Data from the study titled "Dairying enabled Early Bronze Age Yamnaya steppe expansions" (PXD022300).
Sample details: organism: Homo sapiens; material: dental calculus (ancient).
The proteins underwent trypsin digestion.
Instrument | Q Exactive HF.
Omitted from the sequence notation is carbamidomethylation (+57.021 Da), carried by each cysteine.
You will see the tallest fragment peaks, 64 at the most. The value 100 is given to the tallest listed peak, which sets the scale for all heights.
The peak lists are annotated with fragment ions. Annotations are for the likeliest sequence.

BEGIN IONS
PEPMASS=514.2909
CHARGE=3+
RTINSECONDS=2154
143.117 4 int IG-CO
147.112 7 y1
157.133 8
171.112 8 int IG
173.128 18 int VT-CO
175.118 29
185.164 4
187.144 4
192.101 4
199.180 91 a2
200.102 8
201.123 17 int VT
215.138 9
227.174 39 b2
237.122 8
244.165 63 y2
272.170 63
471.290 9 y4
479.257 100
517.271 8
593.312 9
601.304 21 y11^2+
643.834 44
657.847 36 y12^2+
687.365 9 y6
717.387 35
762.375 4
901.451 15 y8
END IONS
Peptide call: ILIGDKDVTDVQPK (99%)
Chemical formula: C68H117N17O23 | Calculated mass: 1539.8508 Da | Bond coverage: 7 of 13 | Neutral mass: 1539.851 Da | Residues the ladder does not order: G4-K6, D7-V8, T9-D10, V11-Q12